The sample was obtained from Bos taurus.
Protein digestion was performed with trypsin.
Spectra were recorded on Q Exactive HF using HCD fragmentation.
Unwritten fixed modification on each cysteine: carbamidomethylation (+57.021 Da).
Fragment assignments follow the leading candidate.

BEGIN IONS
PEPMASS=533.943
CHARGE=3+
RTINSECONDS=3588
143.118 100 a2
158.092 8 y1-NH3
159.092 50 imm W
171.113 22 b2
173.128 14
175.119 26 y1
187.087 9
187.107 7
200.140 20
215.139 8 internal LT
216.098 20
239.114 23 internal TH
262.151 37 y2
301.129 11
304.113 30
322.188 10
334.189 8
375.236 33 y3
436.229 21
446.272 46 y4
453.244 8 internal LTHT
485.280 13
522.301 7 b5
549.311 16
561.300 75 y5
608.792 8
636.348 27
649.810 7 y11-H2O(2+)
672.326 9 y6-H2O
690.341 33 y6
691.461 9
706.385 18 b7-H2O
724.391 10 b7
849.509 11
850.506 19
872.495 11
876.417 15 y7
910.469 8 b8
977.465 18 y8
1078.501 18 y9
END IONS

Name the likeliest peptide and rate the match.
1. GLLTHTTWEDALSR: 99%

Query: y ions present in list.
y1, y2, y3, y4, y5, y6, y7, y8 and y9.

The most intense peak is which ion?
The ion observed at m/z 143.118 is a2. It represents the first 2 residues (GL), charge 1+, minus CO.